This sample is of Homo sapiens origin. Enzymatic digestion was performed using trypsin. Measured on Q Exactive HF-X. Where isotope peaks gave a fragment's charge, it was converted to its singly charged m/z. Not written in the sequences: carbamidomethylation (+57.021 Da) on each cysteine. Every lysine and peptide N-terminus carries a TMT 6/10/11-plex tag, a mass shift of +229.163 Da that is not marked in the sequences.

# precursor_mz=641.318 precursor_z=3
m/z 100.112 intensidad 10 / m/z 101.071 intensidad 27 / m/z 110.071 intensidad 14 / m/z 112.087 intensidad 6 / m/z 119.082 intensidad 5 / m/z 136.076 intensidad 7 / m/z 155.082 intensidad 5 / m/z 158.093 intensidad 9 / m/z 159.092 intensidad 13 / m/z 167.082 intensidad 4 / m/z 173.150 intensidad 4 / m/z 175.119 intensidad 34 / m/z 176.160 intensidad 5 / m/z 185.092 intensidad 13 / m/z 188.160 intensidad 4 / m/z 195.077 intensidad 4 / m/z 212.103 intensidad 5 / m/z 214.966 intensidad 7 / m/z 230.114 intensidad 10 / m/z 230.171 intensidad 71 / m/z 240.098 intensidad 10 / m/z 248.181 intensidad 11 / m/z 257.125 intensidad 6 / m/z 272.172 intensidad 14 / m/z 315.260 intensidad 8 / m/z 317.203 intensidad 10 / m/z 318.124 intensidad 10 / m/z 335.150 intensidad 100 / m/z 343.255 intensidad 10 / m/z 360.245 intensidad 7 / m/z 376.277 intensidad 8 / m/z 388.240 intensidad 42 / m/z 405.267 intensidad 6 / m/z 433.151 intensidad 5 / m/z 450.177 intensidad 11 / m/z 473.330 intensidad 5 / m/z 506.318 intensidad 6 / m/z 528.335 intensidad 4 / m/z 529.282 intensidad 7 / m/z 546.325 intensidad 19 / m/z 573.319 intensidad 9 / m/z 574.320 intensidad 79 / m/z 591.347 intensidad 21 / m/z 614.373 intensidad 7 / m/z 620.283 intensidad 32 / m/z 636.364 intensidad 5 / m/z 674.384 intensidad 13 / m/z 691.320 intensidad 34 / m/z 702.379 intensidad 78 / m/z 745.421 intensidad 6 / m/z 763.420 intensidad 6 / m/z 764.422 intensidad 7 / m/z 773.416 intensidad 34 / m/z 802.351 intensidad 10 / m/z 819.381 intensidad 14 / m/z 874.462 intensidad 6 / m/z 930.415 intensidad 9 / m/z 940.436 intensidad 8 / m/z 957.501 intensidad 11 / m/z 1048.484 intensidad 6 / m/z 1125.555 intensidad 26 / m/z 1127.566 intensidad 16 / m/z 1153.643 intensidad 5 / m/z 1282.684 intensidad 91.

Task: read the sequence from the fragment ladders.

The precursor ion (m/z 641.318, charge 3+) has a neutral mass of 1920.932 Da.

y series, read from the C-terminus, starting from water plus a proton (19.018):
y1 175.119: +156.101 = R
y2 335.150: +160.031 = C(+57.02)
y3 450.177: +115.027 = D
y5 620.283: +170.106 = tentatively A + V, or G + L/I, order unknown
y6 691.320: +71.037 = A
y7 819.381: +128.061 = Q
y9 1048.484: +229.103 = tentatively Q + T, order unknown
Gap from the last y ion to MH+: 873.46 = an unassigned stretch

Series: b; read from: N-terminus; start: a proton (1.007):
b1 317.203: +316.196 = S with the terminal +229.16
b2 388.240: +71.037 = A
b3 574.320: +186.080 = W
b4 702.379: +128.059 = Q
b5 773.416: +71.037 = A
b6 874.462: +101.046 = T

Combined: SAWQAT[229.103 Da]QA[170.106 Da]DCR. These steps give only the mass of each gap.

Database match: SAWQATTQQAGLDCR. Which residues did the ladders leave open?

TQ accounts for the 229.103 gap (calc. 229.106).
GL accounts for the 170.106 gap (calc. 170.106).
Whole peptide: calculated 1920.931 Da, measured 1920.932.

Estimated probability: 99%
Peak labels:
175.12 → y1
335.15 → y2
450.18 → y3
620.28 → y5
691.32 → y6
819.38 → y7
1048.48 → y9
317.20 → b1
388.24 → b2
574.32 → b3
702.38 → b4
773.42 → b5
874.46 → b6
158.09 → y1-NH3
318.12 → y2-NH3
433.15 → y3-NH3
802.35 → y7-NH3
930.42 → y8-NH3
957.50 → b7-H2O
360.25 → a2
546.33 → a3
674.38 → a4
745.42 → a5
212.10 → internal TQ-H2O
230.11 → internal TQ
257.13 → internal QQ
101.07 → immonium Q
112.09 → immonium R-NH3
159.09 → immonium W
230.17 → intact tag